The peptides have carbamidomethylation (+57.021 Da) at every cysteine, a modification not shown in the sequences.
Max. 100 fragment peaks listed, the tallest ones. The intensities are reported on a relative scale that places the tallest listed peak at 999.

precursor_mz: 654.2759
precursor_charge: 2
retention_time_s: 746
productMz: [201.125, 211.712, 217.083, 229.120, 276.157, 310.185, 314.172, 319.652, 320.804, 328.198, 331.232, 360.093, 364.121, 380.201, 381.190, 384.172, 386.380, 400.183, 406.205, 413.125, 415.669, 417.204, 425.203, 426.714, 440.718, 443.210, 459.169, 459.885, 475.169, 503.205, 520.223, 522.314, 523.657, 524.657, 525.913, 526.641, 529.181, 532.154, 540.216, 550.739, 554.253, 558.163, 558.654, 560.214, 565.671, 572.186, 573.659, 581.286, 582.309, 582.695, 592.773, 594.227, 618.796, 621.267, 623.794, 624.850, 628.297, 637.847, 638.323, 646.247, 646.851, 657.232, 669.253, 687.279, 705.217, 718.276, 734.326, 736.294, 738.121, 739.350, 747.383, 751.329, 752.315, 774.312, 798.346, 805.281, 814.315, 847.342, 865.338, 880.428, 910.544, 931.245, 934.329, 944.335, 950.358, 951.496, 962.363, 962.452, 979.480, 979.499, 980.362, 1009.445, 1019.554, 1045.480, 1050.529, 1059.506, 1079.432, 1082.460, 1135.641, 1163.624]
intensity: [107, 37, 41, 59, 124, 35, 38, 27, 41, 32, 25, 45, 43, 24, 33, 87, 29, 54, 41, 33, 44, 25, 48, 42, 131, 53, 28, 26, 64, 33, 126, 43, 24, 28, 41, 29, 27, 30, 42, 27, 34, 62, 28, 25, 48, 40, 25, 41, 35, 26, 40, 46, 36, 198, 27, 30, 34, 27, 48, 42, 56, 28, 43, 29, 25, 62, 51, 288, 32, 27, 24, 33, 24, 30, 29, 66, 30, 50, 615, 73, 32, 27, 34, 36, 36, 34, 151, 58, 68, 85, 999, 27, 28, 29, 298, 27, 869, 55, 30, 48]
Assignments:
276.157  y2+
520.223  y4+
621.267  y5+
736.294  y6+
865.338  y7+
980.362  y8+
1079.432  y9+
540.216  y9++
229.120  b2+
443.210  b4+
687.279  b6+
718.276  y6-H2O+
962.363  y8-H2O+
425.203  b4-H2O+
201.125  a2+
459.169  internal VDED
Possible identities:
1) EVVDEDTDEEK [0.99]
Modified residues: none; Formula: C52H82N12O27; Calculated monoisotopic mass: 1306.5412 Da; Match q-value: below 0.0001; Residues whose order the peaks leave open: E1-V2, D8-E9, E10-K11

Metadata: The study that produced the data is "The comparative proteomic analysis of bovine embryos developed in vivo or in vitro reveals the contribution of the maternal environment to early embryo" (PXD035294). In terms of species, the sample is from Bos taurus. Experimental condition: material: pool of 4 embryos; time: 8-12 cell stage. Proteolysis: trypsin. The peptides were measured on timsTOF.